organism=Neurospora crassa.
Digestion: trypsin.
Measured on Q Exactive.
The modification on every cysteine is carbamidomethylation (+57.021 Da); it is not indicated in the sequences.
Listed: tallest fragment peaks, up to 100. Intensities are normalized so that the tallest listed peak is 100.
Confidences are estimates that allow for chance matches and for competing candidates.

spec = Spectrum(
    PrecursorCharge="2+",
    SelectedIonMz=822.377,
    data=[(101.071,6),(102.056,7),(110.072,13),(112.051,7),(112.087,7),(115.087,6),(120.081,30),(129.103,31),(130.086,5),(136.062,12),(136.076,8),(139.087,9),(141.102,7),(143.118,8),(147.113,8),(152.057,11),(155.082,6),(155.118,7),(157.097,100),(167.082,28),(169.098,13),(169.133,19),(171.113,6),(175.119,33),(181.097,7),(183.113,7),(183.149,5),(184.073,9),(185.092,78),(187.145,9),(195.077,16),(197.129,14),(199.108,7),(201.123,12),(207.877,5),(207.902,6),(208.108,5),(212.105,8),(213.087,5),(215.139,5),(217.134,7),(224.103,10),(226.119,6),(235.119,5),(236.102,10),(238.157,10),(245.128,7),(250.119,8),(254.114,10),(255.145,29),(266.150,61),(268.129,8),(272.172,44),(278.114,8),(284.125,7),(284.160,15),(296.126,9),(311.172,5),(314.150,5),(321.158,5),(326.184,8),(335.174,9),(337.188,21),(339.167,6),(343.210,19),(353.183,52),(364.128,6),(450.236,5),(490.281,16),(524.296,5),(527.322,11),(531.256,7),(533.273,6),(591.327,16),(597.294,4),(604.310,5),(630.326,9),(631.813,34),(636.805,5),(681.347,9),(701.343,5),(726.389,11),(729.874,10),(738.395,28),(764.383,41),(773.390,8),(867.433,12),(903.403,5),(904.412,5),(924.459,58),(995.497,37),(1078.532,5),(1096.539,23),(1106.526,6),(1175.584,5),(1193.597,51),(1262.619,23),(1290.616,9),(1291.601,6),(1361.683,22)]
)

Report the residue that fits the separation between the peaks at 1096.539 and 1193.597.
The gap comes to 97.058. The residue that fits is proline (P), residue mass 97.053.

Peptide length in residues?
A total of 15 residues.

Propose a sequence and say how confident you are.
{"SPVS[+79.9663]PTAGEFTFAPR": "firm"}

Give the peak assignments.
102.056 Imm-E; 112.087 Imm-R-17; 120.081 Imm-F; 141.102 internal-AP-28; 157.097 a2; 167.082 b2-18; 169.098 internal-AP; 169.133 internal-PV-28; 171.113 internal-PT-28; 175.119 y1; 181.097 internal-PT-18; 185.092 b2; 197.129 internal-PV; 199.108 internal-PT; 255.145 y2-17; 266.150 b3-18; 272.172 y2; 284.160 b3; 326.184 y3-17; 343.210 y3; 353.183 b4-98; 364.128 internal-PVS[+79.9663]; 450.236 b5-98; 490.281 y4; 591.327 y5; 597.294 y11^2+; 631.813 y12-98^2+; 681.347 y13-98^2+; 729.874 y14-98^2+; 738.395 y6; 773.390 prec-98^2+; 867.433 y7; 924.459 y8; 995.497 y9; 1078.532 y10-18; 1096.539 y10; 1175.584 y11-18; 1193.597 y11; 1262.619 y12-98; 1361.683 y13-98

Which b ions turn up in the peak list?
b2 and b3.

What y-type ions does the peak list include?
y1, y2, y3, y4, y5, y6, y7, y8, y9, y10 and y11.

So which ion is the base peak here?
The peak at m/z 157.097 is the ion a2, which here means the first 2 residues (SP), charge 1+, minus CO.

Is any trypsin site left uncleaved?
None were missed.